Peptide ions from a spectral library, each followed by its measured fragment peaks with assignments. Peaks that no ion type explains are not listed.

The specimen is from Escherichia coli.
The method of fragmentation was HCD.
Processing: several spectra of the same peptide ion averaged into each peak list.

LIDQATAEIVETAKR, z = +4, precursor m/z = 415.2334
175.120	58	y1
185.166	29	int. IV-CO
199.182	72	a2
201.089	38	int. AE
213.161	14	int. IV
215.141	43	int. EI-CO
227.177	32	b2
243.135	16	int. EI
244.095	53	int. DQ
314.174	14	int. AEI
315.133	30	int. DQA
352.211	35	y6++
408.754	27	y7++
464.270	27	y8-H2O++
470.264	16	b4
473.275	16	y8++
475.302	52	y4
508.795	18	y9++
586.336	18	y5-H2O
604.346	100	y5
703.414	91	y6
816.500	32	y7
Chance of being right: 99%

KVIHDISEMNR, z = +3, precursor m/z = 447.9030
102.055	29	E immonium
110.072	100	H immonium
175.119	21	y1
201.124	14	int. IS
217.081	11	int. SE
231.148	18	b4-NH3++
251.149	11	int. IH
253.093	21	int. HD
272.135	12	y2-NH3
288.661	33	b5-NH3++
297.175	15	b5++
420.203	28	y3
501.228	20	y8++
549.244	20	y4
576.317	12	b5-NH3
593.341	14	b5
636.276	80	y5
749.360	17	y6
864.387	18	y7
Chance of being right: 99%

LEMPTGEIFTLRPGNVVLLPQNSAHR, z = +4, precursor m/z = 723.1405
199.109	10	int. PT
211.145	11	int. LP
215.140	50	a2
226.120	9	int. PQ
243.135	79	b2
261.159	5	int. IF
300.157	6	int. GEI
385.174	12	int. PTGE
405.206	52	y7++
461.749	6	y8++
470.257	7	y4
498.258	7	int. PTGEI
584.295	12	y5
712.353	8	y6
809.404	100	y7
839.466	9	y23+++
922.490	12	y8
936.541	9	y17++
1010.073	18	y18++
1010.573	26	y18++ iso1
1035.573	16	y9
1066.610	18	y19++
1159.651	16	y21++
1160.146	27	y21++ iso1
1210.172	12	y22++
Chance of being right: 99%

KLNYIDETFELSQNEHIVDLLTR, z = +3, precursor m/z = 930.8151
242.188	51	b2
339.206	34	b3-NH3
483.794	29	y8++
502.340	93	y4
617.367	43	y5
632.382	35	b5
712.883	34	y12++
716.438	100	y6
760.420	72	y13-H2O++
829.524	68	y7
925.157	78	prec-NH3+++
966.584	71	y8
981.479	32	b16++
1022.528	36	y17++
1080.043	66	y18++
1136.588	55	y19++
1209.663	58	y10
1249.621	35	b21-NH3++
1253.619	42	b10
1275.143	43	y21++
1337.724	35	y11
1424.759	68	y12
Chance of being right: 99%